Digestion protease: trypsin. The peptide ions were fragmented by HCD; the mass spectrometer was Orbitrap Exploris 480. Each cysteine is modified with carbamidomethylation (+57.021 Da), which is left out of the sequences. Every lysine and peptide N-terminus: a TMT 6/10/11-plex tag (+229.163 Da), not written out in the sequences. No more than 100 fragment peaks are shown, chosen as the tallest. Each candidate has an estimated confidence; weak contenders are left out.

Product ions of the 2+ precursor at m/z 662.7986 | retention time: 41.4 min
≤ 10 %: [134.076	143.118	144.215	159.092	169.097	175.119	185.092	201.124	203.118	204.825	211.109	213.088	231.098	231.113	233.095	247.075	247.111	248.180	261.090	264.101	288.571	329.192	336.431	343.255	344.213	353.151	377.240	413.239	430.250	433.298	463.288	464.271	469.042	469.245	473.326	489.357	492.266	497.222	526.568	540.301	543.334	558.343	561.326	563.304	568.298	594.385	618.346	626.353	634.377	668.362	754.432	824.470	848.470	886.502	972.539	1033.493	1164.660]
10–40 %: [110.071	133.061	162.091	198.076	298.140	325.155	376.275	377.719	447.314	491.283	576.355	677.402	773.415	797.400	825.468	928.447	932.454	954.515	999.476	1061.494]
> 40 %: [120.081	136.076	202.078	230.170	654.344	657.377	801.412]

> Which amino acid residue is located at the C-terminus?
The residue is asparagine (N).

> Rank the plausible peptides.
NFYFMEMN (99%)

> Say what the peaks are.
- b4, 801.41
- Imm-F, 120.08
- tag ion, 230.17
- Imm-Y, 136.08
- b3, 654.34
- y1, 133.06
- b2, 491.28
- b5, 932.45
- b6, 1061.49
- a4, 773.42
- a3, 626.35
- b1, 344.21
- y2, 264.10
- y2-NH3, 247.08
- a2, 463.29